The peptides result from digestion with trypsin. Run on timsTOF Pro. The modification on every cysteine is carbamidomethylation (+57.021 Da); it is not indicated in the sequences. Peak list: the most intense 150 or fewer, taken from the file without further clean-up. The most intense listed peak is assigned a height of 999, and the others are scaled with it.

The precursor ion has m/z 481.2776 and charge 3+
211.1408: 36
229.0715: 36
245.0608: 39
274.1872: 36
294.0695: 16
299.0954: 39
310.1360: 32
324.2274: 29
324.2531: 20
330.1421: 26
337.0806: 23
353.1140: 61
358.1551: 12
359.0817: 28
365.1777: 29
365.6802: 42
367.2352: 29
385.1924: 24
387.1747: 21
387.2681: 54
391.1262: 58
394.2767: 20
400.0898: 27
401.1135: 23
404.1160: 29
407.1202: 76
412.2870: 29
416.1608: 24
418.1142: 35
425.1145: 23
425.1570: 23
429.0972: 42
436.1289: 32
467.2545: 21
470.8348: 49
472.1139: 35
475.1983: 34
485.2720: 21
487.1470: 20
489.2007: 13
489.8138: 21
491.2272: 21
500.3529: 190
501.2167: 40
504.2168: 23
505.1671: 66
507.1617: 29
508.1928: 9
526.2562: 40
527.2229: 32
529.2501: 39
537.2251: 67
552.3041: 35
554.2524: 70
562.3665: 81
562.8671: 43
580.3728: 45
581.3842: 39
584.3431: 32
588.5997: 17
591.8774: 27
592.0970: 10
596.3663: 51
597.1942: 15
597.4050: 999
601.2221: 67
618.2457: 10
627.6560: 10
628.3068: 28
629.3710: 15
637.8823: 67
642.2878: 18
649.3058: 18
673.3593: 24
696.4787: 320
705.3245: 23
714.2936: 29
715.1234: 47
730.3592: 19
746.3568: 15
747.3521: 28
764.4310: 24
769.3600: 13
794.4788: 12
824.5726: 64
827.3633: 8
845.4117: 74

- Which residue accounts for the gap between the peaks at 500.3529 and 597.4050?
  The gap amounts to 97.0521; the matching residue is proline (P) at residue mass 97.0528.

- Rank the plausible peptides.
  NM[Oxidation]GDAIKVPIIVR [0.99]

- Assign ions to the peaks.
  245.0608: b2-NH3; 274.1872: y2; 324.2274: internal PII; 387.2681: y3; 391.1262: internal M[Oxidation]GDA; 500.3529: y4; 505.1671: b5; 554.2524: b6-CH4SO; 562.3665: y10++; 562.8671: y10++ isotope; 580.3728: y5-NH3; 597.4050: y5; 601.2221: b6-NH3; 618.2457: b6; 696.4787: y6; 746.3568: b7; 824.5726: y7; 845.4117: b8

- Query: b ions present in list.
  b5, b6, b7 and b8.